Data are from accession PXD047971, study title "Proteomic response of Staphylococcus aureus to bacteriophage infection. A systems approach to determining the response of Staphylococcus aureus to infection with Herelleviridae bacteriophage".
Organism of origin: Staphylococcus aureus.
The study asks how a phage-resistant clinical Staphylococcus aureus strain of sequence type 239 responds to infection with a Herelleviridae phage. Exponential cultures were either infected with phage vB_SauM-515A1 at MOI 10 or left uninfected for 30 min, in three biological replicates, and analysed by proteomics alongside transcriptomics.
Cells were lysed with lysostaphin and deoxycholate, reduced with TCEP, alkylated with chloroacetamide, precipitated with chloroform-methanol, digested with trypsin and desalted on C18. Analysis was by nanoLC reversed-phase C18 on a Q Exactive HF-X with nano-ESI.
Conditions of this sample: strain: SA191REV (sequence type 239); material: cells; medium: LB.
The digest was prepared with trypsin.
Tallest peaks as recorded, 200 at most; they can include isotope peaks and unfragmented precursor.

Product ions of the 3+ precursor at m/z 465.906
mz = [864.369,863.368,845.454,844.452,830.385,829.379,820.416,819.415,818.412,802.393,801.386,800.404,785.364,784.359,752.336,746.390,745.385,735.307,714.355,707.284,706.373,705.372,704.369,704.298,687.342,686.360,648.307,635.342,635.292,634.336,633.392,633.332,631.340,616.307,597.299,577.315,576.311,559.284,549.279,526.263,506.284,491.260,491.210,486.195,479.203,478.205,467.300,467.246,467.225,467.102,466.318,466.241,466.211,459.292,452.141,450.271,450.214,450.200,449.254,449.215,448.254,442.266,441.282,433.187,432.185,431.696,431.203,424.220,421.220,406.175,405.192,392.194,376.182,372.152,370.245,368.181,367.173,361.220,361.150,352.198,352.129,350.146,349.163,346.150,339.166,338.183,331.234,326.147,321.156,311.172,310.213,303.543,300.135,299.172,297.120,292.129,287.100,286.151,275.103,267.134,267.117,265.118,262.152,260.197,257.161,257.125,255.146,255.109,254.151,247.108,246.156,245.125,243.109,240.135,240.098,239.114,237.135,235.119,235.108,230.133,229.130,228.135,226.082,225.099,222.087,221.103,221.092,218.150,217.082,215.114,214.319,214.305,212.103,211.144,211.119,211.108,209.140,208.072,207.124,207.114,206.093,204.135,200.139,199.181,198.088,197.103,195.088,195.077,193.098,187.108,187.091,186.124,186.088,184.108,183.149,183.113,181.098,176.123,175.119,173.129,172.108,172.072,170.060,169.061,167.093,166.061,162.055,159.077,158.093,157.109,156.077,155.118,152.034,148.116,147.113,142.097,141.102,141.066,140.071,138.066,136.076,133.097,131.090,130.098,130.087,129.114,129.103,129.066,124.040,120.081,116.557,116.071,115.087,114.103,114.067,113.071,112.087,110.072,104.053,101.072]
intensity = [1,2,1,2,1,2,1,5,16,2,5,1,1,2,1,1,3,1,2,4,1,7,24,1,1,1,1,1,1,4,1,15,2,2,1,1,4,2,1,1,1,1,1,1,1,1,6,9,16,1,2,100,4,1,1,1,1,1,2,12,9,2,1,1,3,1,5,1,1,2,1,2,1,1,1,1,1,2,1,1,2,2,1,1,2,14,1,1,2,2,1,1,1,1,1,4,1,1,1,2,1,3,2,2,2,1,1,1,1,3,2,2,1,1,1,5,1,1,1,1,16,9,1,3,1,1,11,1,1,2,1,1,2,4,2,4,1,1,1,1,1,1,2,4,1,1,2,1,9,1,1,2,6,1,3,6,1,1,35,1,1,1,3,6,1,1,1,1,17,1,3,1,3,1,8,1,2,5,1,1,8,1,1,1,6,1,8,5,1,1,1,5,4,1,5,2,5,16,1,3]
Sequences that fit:
  GQQTHVNGDQALK - 0.99
Modifications: none
Elemental formula: C57H94N20O21
Theoretical neutral mass: 1394.6902 Da
Explained intensity: 14%
Fragment ions: [(101.072, "imm(Q)"), (110.072, "imm(H)"), (129.103, "y1-H2O"), (130.087, "y1-NH3"), (131.090, "y1-NH3 isotope"), (147.113, "y1"), (148.116, "y1 isotope"), (158.093, "a2"), (169.061, "b2-NH3"), (186.088, "b2"), (187.091, "b2 isotope"), (260.197, "y2"), (286.151, "a3"), (297.120, "b3-NH3"), (331.234, "y3"), (441.282, "y4-H2O"), (442.266, "y4-NH3"), (459.292, "y4"), (491.260, "y9^2"), (597.299, "y11-NH3^2"), (631.340, "y6"), (745.385, "y7"), (746.390, "y7 isotope"), (844.452, "y8"), (845.454, "y8 isotope")]